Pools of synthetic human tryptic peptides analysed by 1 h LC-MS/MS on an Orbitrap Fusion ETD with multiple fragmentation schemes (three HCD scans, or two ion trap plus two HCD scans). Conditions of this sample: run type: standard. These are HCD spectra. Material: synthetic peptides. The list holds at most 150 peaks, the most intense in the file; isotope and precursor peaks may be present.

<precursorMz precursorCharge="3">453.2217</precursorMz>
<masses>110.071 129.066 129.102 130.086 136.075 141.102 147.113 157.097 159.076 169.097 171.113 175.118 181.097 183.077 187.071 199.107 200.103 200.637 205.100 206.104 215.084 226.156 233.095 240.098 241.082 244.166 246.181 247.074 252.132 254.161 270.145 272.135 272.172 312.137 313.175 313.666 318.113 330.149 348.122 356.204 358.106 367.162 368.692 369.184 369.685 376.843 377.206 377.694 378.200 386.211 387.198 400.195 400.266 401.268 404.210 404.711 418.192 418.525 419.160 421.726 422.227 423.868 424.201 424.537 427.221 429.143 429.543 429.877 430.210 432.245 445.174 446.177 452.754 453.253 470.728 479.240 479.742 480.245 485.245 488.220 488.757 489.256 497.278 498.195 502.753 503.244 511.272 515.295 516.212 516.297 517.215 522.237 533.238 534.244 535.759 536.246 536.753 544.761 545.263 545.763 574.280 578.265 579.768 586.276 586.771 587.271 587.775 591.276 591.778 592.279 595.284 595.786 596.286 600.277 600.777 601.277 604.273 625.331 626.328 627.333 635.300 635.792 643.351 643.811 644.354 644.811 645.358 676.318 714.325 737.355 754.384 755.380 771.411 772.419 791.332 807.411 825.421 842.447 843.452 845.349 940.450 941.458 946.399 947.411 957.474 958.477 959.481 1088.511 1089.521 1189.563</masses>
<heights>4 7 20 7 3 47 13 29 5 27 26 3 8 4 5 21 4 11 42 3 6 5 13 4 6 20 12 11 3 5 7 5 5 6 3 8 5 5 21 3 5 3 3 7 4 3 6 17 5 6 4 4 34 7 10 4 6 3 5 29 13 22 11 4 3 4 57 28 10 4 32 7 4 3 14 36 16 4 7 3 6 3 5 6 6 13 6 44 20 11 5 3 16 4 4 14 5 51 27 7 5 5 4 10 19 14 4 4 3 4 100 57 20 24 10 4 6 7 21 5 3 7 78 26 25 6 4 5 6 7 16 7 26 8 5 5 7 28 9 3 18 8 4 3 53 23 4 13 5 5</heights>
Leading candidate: APTMDAQQDRPK
Posterior probability: 99%
Mods: none | Theoretical neutral mass: 1356.6456 Da | Error: -1.7 ppm | Order taken from the database: none
Annotated peaks: {"147.113": "y1 +K", "244.166": "y2 +P", "400.266": "y3 +R", "200.637": "y3 2+", "515.295": "y4 +D", "643.351": "y5 +Q", "771.411": "y6 +Q", "386.211": "y6 2+", "842.447": "y7 +A", "421.726": "y7 2+", "957.474": "y8 +D", "479.240": "y8 2+", "1088.511": "y9 +M", "544.761": "y9 2+", "1189.563": "y10 +T", "595.284": "y10 2+", "643.811": "y11 2+ +P", "429.543": "y11 3+", "169.097": "b2 +AP", "270.145": "b3 +T", "516.212": "b5 +MD", "129.102": "y1-H2O", "130.086": "y1-NH3", "226.156": "y2-H2O", "497.278": "y4-H2O", "626.328": "y5-NH3", "313.175": "y5-H2O 2+", "313.666": "y5-NH3 2+", "754.384": "y6-NH3", "377.206": "y6-H2O 2+", "377.694": "y6-NH3 2+", "825.421": "y7-NH3", "940.450": "y8-NH3", "470.728": "y8-NH3 2+", "535.759": "y9-H2O 2+", "536.246": "y9-NH3 2+", "586.276": "y10-H2O 2+", "586.771": "y10-NH3 2+", "635.300": "y11-NH3 2+", "252.132": "b3-H2O", "141.102": "a2", "488.220": "a5", "159.076": "int DA-CO", "171.113": "int PT-CO", "181.097": "int PT-H2O", "187.071": "int DA", "199.107": "int PT", "200.103": "int AQ", "205.100": "int TM-CO", "215.084": "int TM-H2O", "233.095": "int TM", "247.074": "int MD", "254.161": "int RP", "272.135": "int DR", "312.137": "int PTM-H2O", "318.113": "int MDA", "330.149": "int PTM", "348.122": "int TMD", "400.195": "int QDR", "419.160": "int TMDA", "445.174": "int PTMD", "206.104": "int TM-CO iso1", "378.200": "y6-NH3 2+ iso1", "401.268": "y3 iso1", "422.227": "y7 2+ iso1", "429.877": "y11 3+ iso1", "430.210": "y11 3+ iso2", "446.177": "int PTMD iso1", "479.742": "y8 2+ iso1", "480.245": "y8 2+ iso2", "516.297": "y4 iso1", "517.215": "b5 iso1", "536.753": "y9-NH3 2+ iso1", "545.263": "y9 2+ iso1", "545.763": "y9 2+ iso2", "587.271": "y10-NH3 2+ iso1", "587.775": "y10-NH3 2+ iso2", "595.786": "y10 2+ iso1", "596.286": "y10 2+ iso2", "627.333": "y5-NH3 iso1", "644.354": "y5 iso1", "645.358": "y5 iso2", "772.419": "y6 iso1", "843.452": "y7 iso1", "941.458": "y8-NH3 iso1", "958.477": "y8 iso1", "959.481": "y8 iso2", "1089.521": "y9 iso1"}